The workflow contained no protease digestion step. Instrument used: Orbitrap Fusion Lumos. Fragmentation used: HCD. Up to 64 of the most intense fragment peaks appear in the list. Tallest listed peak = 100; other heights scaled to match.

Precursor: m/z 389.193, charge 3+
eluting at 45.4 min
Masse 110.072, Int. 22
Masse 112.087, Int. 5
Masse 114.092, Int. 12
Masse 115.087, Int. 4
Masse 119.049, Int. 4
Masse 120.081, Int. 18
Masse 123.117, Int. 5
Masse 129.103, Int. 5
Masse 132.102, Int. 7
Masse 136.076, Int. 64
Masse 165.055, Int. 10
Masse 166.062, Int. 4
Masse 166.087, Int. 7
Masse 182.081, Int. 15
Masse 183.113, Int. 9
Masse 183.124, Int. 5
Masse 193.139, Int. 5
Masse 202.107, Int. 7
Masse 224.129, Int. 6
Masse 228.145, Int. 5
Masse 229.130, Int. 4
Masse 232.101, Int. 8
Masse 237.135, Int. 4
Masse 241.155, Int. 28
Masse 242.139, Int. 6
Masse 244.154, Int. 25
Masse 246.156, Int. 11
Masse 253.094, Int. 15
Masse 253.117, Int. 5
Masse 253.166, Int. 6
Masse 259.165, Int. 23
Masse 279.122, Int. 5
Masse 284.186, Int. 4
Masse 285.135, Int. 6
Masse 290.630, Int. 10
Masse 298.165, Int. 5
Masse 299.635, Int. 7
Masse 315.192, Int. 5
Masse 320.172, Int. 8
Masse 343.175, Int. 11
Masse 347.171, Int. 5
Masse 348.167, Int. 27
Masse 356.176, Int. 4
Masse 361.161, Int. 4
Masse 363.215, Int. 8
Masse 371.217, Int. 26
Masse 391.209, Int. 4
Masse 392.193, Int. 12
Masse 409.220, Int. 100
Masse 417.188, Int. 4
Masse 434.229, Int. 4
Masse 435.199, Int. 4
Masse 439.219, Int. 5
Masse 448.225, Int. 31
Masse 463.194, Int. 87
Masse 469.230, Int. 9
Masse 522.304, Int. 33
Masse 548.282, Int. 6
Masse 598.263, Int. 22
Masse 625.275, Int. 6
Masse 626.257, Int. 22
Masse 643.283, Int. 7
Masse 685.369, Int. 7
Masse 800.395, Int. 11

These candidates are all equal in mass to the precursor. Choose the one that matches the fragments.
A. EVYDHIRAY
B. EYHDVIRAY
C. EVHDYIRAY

C.

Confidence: very high, 99%
Assigned peaks:
m/z 110.072: immonium H
m/z 112.087: immonium R-NH3
m/z 136.076: immonium Y
m/z 182.081: y1
m/z 228.145: int(RA)
m/z 232.101: b4-H2O^2
m/z 237.135: int(VH)
m/z 253.094: int(HD)
m/z 253.117: y2
m/z 348.167: b3-H2O
m/z 391.209: y3-H2O
m/z 392.193: y3-NH3
m/z 409.220: y3
m/z 448.225: b7-H2O^2
m/z 463.194: b4-H2O
m/z 469.230: y7^2
m/z 522.304: y4
m/z 548.282: int(DYIR)
m/z 626.257: b5-H2O
m/z 685.369: y5
m/z 800.395: y6